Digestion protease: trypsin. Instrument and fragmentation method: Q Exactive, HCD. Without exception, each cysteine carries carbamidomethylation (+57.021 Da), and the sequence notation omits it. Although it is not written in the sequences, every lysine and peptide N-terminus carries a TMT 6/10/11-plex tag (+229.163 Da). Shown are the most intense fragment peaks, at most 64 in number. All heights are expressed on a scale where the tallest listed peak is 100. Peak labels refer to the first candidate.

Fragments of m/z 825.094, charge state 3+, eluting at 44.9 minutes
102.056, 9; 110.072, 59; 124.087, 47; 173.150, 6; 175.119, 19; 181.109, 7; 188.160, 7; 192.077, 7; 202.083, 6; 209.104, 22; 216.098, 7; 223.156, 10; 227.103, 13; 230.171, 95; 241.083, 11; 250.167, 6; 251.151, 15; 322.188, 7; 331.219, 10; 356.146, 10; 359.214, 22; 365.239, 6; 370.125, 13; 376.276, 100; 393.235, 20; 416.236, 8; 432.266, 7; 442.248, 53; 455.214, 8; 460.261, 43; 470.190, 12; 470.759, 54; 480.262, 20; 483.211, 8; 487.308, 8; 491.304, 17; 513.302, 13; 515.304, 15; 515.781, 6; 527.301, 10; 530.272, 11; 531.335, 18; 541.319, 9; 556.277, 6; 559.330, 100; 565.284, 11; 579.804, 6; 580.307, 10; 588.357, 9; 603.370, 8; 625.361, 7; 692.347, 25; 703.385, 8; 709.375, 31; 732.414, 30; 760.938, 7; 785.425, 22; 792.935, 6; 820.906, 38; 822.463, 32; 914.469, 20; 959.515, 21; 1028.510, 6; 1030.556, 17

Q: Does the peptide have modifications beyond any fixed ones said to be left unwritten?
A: Yes, namely dioxidation on W15.

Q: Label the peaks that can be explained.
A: 376.276 (y1 +K), 491.304 (y2 +D), 709.375 (y3 +W[+31.9898]), 822.463 (y4 +L), 959.515 (y5 +H), 480.262 (y5²⁺), 1030.556 (y6 +A), 515.781 (y6²⁺), 359.214 (b1 +E), 460.261 (b2 +T), 559.330 (b3 +V), 785.425 (b5 +PE), 914.469 (b6 +E), 1028.510 (b7 +N), 692.347 (y3-NH3), 442.248 (b2-H2O), 541.319 (b3-H2O), 331.219 (a1), 432.266 (a2), 531.335 (a3), 181.109 (internal AH-CO), 202.083 (internal SN), 209.104 (internal AH), 216.098 (internal NT), 223.156 (internal HL-CO), 227.103 (internal PE), 251.151 (internal HL), 322.188 (internal IAH), 356.146 (internal PEE), 455.214 (internal VPEE), 470.190 (internal PEEN), 102.056 (immonium E), 110.072 (immonium H), 230.171 (intact tag)

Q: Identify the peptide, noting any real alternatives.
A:
1. ETVPEENTSNIAHLW[+31.9898]DK (prob. 90%)

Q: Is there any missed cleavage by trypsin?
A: No missed cleavages.

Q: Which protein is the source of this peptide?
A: Intermembrane lipid transfer protein VPS13A (Vps13a, Q5H8C4), residues 1666 to 1682.

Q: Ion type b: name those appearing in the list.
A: b1, b2, b3, b5, b6 and b7.